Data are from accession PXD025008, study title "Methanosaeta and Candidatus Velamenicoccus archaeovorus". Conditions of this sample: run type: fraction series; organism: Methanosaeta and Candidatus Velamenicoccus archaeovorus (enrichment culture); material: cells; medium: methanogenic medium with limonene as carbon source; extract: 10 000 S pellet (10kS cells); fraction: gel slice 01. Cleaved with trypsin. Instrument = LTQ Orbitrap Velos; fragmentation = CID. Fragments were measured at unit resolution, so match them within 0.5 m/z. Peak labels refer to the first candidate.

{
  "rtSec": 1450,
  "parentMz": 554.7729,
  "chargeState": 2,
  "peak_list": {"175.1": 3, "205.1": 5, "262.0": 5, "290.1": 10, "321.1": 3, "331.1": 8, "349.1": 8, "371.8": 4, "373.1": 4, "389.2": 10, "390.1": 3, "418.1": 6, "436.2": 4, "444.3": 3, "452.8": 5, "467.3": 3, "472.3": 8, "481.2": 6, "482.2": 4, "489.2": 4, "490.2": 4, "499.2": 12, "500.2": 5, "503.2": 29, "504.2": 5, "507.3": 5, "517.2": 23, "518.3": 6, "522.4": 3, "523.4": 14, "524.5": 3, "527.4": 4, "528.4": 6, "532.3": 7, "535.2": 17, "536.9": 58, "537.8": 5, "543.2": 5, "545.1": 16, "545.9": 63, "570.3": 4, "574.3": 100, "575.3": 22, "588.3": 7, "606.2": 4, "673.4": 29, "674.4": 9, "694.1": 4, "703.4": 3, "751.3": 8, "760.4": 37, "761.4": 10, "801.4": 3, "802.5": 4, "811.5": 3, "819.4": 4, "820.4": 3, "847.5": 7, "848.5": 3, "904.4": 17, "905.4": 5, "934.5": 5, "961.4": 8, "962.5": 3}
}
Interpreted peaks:
y1	175.1
y2	290.1
y3	389.2
y4	503.2
y5	574.3
y6	673.4
y7	760.4
y8	847.5
y9	904.4
y9 2+	452.8
y10	961.4
y10 2+	481.2
b2	205.1
b3	262.0
b4	349.1
b5	436.2
b6	535.2
b7	606.2
b9	819.4
b10	934.5
b4-H2O	331.1
b5-H2O	418.1
b6-H2O	517.2
b7-H2O	588.3
b8-NH3	703.4
b9-H2O	801.4
a4	321.1
a6	507.3
precursor-H2O 2+	545.9
y3 13C	390.1
y4 13C	504.2
b6-H2O 13C	518.3
y5 13C	575.3
y6 13C	674.4
y7 13C	761.4
y8 13C	848.5
y9 13C	905.4
y10 13C	962.5
Interpretation: FGGSSVANVDR [very high]
PTMs: none | Molecular formula: C46H73N15O17 | Monoisotopic mass: 1107.5309 Da | Precursor error: +0.3 ppm | Explained intensity: 72% | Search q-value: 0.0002